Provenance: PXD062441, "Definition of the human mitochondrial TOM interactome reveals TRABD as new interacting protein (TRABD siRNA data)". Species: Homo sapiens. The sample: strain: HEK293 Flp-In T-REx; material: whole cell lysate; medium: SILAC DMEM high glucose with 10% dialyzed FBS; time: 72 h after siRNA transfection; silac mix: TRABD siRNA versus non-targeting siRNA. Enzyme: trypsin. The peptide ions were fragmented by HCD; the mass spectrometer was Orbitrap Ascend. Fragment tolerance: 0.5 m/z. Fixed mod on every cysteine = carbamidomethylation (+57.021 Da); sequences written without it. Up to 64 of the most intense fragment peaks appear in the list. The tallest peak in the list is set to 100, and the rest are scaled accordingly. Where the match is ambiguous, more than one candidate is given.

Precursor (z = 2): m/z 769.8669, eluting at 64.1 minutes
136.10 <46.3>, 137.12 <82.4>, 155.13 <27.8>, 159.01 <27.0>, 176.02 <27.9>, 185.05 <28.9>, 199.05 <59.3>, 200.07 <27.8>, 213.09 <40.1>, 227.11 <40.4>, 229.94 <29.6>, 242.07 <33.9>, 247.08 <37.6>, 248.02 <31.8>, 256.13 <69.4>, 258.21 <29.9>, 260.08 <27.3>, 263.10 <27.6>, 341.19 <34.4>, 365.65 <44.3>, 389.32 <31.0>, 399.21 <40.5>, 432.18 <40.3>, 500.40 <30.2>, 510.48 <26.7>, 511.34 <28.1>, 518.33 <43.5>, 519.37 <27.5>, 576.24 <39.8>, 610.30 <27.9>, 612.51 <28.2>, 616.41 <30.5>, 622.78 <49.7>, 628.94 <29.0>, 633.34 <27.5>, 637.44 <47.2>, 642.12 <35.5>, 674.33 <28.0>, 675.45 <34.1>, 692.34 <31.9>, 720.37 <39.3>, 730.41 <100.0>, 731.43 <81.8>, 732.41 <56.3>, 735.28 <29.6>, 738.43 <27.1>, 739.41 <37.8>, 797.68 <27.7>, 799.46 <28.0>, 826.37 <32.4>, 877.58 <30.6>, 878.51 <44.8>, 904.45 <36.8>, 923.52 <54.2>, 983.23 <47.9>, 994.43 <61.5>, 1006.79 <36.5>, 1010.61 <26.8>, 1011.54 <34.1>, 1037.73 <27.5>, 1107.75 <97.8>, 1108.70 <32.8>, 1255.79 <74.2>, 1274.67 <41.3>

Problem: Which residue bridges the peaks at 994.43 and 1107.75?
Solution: The residue matching the gap of 113.32 is leucine or isoleucine (L/I), residue mass 113.08.

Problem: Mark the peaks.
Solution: 185.05 y1 +R[Label:13C(6)15N(4)] | 242.07 y2 +G | 389.32 y3 +F | 518.33 y4 +E | 923.52 y7 +FEE | 994.43 y8 +A | 1107.75 y9 +L | 622.78 y10²⁺ +H | 432.18 b3 +FFH | 616.41 b5 +LA | 511.34 b8²⁺ +FEE | 1108.70 y9 isotope

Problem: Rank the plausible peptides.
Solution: FFHLAFEEEFGR[Label:13C(6)15N(4)] (0.99)

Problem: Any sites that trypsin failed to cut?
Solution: Missed cleavages: none.

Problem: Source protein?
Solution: Eukaryotic translation initiation factor 3 subunit I (EIF3I, Q13347), residues 269 to 280.